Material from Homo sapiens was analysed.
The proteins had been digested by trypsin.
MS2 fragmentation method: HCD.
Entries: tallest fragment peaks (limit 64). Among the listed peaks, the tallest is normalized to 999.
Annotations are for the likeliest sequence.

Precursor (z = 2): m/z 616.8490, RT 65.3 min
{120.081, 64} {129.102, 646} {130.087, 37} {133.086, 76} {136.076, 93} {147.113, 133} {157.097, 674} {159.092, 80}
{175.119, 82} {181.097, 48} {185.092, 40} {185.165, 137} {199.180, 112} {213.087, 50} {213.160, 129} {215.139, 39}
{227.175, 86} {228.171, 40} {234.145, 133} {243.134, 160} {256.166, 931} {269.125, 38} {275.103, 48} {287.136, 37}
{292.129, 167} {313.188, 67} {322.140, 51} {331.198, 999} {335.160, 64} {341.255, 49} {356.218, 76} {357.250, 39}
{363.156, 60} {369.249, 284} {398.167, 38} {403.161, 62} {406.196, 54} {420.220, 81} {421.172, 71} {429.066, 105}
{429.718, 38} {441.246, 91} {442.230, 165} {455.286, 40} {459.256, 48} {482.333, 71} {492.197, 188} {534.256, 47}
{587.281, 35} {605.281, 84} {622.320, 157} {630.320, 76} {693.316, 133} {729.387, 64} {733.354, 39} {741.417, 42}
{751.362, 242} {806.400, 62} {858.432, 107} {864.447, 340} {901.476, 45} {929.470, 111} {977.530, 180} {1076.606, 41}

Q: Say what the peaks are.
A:
y1: 147.113
y2: 234.145
y3: 331.198
y4: 459.256
y5: 622.320
y6: 751.362
y7: 864.447
y8: 977.530
y9: 1076.606
b1: 157.097
b2: 256.166
b3: 369.249
b4: 482.333
y1-NH3: 130.087
y3-H2O: 313.188
y4-H2O: 441.246
y4-NH3: 442.230
y6-H2O: 733.354
a1: 129.102
a2: 228.171
a3: 341.255
internal PS: 185.092
internal VI-CO: 185.165
internal IL-CO: 199.180
internal VI: 213.160
internal LE-CO: 215.139
internal IL: 227.175
internal LE: 243.134
internal YQ: 292.129
internal ILE: 356.218
internal EYQ-H2O: 403.161
internal LEY: 406.196
internal EYQ: 421.172
internal VILE: 455.286
internal LEYQ: 534.256
imm. Y: 136.076

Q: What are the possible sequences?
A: [Carbamyl]-IVILEYQPSK
Conf.: 99%

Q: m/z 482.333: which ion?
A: At m/z 482.333: b4, corresponding to the first 4 residues (IVIL), charge 1+.

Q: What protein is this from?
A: Splicing factor 3B subunit 3 (SF3B3, Q15393), residues 87 to 96.

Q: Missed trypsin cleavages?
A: None present.

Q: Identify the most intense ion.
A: The signal at m/z 331.198 is annotated y3: the last 3 residues (PSK), charge 1+.